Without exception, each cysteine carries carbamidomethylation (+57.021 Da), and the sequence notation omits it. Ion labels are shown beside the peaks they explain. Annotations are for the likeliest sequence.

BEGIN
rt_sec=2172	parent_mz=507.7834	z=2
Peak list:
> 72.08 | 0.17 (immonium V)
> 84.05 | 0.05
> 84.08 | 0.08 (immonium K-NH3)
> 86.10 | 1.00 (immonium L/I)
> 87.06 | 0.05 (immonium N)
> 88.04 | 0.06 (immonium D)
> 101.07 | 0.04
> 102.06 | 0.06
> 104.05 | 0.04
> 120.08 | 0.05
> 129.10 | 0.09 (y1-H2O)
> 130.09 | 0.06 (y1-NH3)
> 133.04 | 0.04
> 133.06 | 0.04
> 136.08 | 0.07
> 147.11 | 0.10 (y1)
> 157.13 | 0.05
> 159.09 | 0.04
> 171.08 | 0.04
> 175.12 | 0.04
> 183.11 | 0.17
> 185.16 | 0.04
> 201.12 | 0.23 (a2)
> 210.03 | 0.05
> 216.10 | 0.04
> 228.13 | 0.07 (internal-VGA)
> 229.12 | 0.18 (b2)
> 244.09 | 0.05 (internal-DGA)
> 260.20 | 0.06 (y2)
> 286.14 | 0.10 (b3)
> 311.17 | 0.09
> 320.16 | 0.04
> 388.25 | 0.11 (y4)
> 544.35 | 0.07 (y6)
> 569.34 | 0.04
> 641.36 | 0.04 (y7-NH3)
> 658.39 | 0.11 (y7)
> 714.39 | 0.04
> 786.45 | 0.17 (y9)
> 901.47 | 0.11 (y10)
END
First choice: LDGANGVGALK (0.99)
Mods: none | Calculated mass: 1013.5506 Da | Matched intensity: 74% | Cleavages seen: 8 of 10 | Residues the ladder does not order: G6-V7, G8-A9

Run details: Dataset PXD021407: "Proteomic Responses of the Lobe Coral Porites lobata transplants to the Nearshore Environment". Sample source (organism): Porites lobata. Recorded for this sample: material: coral fragment; extract: host S9 post-mitochondrial protein fraction, tryptic digest. Peptides were generated by digestion with trypsin. Precursors were fragmented using HCD; instrument: Q Exactive.